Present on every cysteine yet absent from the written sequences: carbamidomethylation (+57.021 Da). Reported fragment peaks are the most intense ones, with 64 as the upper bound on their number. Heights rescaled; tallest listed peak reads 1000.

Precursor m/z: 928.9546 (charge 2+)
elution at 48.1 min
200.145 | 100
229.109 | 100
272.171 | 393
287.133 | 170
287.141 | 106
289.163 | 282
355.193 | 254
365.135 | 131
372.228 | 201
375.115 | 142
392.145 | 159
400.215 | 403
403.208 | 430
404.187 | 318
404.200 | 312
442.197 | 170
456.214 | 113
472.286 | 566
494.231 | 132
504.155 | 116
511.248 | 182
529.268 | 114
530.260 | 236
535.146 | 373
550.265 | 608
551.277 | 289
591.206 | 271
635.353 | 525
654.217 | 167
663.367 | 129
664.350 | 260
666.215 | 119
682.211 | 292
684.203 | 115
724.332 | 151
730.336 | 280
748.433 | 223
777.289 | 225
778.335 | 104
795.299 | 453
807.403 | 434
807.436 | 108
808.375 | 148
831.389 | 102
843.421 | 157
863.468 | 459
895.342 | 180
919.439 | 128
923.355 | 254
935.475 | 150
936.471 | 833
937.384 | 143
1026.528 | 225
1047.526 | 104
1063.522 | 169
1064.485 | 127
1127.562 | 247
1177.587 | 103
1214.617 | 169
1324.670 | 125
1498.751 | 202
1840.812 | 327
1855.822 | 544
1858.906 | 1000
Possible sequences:
* ATNLENSTYDLYSIPR (99%)
Modifications: none; Molecular formula: C81H125N21O29; Calculated monoisotopic mass: 1855.8952 Da; Error: -0.3 ppm; Matched intensity: 25%; Cleavages seen: 11 of 15; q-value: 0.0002; Precursor neutral mass: 1855.895 Da
Fragment ions:
200.145 | 100 "unknown"
229.109 | 100 "unknown"
272.171 | 393 "y(2)"
287.133 | 170 "b(3)"
287.141 | 106 "unknown"
289.163 | 282 "unknown"
355.193 | 254 "unknown"
365.135 | 131 "unknown"
372.228 | 201 "unknown"
375.115 | 142 "unknown"
392.145 | 159 "unknown"
400.215 | 403 "b(4)"
403.208 | 430 "unknown"
404.187 | 318 "unknown"
404.200 | 312 "unknown"
442.197 | 170 "unknown"
456.214 | 113 "unknown"
472.286 | 566 "y(4)"
494.231 | 132 "unknown"
504.155 | 116 "unknown"
511.248 | 182 "b(5)-H2O"
529.268 | 114 "b(5)"
530.260 | 236 "unknown"
535.146 | 373 "unknown"
550.265 | 608 "unknown"
551.277 | 289 "unknown"
591.206 | 271 "unknown"
635.353 | 525 "y(5)"
654.217 | 167 "unknown"
663.367 | 129 "unknown"
664.350 | 260 "unknown"
666.215 | 119 "unknown"
682.211 | 292 "unknown"
684.203 | 115 "unknown"
724.332 | 151 "unknown"
730.336 | 280 "b(7)"
748.433 | 223 "y(6)"
777.289 | 225 "unknown"
778.335 | 104 "unknown"
795.299 | 453 "unknown"
807.403 | 434 "unknown"
807.436 | 108 "unknown"
808.375 | 148 "unknown"
831.389 | 102 "b(8)"
843.421 | 157 "unknown"
863.468 | 459 "y(7)"
895.342 | 180 "unknown"
919.439 | 128 "unknown"
923.355 | 254 "unknown"
935.475 | 150 "unknown"
936.471 | 833 "unknown"
937.384 | 143 "unknown"
1026.528 | 225 "y(8)"
1047.526 | 104 "unknown"
1063.522 | 169 "unknown"
1064.485 | 127 "unknown"
1127.562 | 247 "y(9)"
1177.587 | 103 "unknown"
1214.617 | 169 "y(10)"
1324.670 | 125 "unknown"
1498.751 | 202 "unknown"
1840.812 | 327 "unknown"
1855.822 | 544 "unknown"
1858.906 | 1000 "unknown"

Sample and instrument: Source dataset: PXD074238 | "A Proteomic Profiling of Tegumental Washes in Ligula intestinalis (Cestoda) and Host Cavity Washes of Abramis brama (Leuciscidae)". Experimental condition: extract: PBS wash with protease inhibitors. Digestion was done with trypsin. Recorded on timsTOF Pro.